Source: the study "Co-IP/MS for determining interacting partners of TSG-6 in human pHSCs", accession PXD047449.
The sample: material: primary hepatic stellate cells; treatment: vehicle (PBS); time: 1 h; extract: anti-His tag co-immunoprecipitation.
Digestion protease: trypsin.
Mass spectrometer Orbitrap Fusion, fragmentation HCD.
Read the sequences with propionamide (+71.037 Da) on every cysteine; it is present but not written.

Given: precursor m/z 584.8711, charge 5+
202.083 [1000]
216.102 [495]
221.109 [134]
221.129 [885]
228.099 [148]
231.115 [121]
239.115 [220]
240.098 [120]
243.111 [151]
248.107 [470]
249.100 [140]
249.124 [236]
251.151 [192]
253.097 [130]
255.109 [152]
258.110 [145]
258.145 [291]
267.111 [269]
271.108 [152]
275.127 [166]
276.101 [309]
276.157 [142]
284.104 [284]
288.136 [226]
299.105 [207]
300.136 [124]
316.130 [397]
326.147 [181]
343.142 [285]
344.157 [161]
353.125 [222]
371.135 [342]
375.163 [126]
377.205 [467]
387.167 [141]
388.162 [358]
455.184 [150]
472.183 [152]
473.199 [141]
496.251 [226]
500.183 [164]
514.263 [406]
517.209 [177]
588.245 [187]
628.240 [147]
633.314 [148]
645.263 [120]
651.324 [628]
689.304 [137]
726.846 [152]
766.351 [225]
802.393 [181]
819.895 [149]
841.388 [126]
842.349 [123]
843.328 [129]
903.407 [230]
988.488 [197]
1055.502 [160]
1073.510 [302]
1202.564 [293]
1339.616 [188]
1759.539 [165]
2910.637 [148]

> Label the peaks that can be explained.
276.157 = y(2) +EK | 377.205 = y(3) +T | 514.263 = y(4) +H | 651.324 = y(5) +H | 766.351 = y(6) +N(+0.98) | 903.407 = y(7) +H | 1073.510 = y(9) +GL | 1202.564 = y(10) +E | 1339.616 = y(11) +H | 726.846 = y(12)²⁺ +L | 819.895 = y(14)²⁺ +SV | 202.083 = b(2) +SN | 388.162 = b(3) +W | 517.209 = b(4) +E | 588.245 = b(5) +A | 645.263 = b(6) +G | 258.145 = y(2)-H2O | 496.251 = y(4)-H2O | 249.124 = y(4)-NH3²⁺ | 633.314 = y(5)-H2O | 375.163 = y(6)-NH3²⁺ | 1055.502 = y(9)-H2O | 371.135 = b(3)-NH3 | 500.183 = b(4)-NH3 | 628.240 = b(6)-NH3 | 842.349 = b(8)-H2O | 843.328 = b(8)-NH3 | 239.115 = int HT | 240.098 = int EAG-H2O | 243.111 = int AGN | 248.107 = int TC-CO | 249.100 = int HE-H2O | 251.151 = int LH | 258.110 = int EAG | 267.111 = int HE | 275.127 = int HH | 276.101 = int TC | 288.136 = int WE-CO | 316.130 = int WE | 344.157 = int AGNT | 387.167 = int WEA

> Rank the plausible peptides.
SNWEAGNTFTCSVLHEGLHN(+0.98)HHTEK
Confidence: 0.99
Other contenders: -

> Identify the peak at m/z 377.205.
Assignment for m/z 377.205: y(3), i.e. the last 3 residues (TEK), charge 1+.